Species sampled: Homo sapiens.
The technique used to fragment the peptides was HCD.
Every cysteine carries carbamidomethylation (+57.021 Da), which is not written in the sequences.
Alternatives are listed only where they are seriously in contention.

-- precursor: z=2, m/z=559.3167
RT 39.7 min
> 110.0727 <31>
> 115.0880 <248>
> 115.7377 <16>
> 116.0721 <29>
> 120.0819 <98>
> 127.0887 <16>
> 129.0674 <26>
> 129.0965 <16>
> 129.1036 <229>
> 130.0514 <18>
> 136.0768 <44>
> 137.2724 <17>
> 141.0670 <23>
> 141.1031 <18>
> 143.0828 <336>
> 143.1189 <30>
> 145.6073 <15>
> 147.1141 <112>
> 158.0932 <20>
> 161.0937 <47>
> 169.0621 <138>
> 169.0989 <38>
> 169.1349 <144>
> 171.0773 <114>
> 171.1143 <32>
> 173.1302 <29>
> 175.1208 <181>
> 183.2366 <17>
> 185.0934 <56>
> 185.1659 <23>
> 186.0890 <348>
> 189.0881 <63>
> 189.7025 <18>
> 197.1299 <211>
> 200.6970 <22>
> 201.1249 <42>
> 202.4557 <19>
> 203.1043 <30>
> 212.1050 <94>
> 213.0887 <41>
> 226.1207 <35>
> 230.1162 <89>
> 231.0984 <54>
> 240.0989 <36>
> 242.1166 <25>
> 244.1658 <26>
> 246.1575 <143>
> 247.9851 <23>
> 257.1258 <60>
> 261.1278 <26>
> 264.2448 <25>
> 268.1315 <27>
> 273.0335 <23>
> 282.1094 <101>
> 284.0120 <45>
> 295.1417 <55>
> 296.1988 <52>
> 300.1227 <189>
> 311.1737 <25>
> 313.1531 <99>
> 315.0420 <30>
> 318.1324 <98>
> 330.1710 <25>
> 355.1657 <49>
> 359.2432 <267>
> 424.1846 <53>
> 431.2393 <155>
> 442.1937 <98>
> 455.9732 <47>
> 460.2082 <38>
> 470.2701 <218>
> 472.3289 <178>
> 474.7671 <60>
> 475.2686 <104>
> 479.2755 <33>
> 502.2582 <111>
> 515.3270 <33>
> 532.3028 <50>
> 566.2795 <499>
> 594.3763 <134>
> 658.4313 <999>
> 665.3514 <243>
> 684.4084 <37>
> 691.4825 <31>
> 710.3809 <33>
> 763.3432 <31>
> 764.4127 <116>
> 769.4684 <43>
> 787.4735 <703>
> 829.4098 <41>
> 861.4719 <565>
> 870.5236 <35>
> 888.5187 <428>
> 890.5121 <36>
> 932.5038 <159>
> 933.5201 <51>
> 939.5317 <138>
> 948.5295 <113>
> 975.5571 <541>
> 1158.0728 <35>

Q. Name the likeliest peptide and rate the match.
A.
1) AASTEVSILAR, probability 0.99

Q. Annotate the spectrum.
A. 658.4313 = y6, 787.4735 = y7, 975.5571 = y9, 888.5187 = y8, 143.0828 = b2, 359.2432 = y3, 115.0880 = a2, 300.1227 = int. STE-18, 175.1208 = y1, 472.3289 = y4, 246.1575 = y2, 171.0773 = int. ST-18, 313.1531 = b4-18, 318.1324 = int. STE, 442.1937 = b5-18, 212.1050 = b3-18, 230.1162 = b3, 189.0881 = int. ST, 231.0984 = int. TE, 161.0937 = int. ST-28, 769.4684 = y7-18, 201.1249 = int. SI, 213.0887 = int. TE-18, 460.2082 = b5, 479.2755 = y9-18^2+, 203.1043 = int. TE-28, 173.1302 = int. SI-28, 330.1710 = int. TEV, 158.0932 = y1-17
Probably mixed in: GQAPVVPYMR/2 at m/z 559.30, with 186.0890 = b2, 257.1258 = b3, 566.2795 = y4, 665.3514 = y5, 861.4719 = y7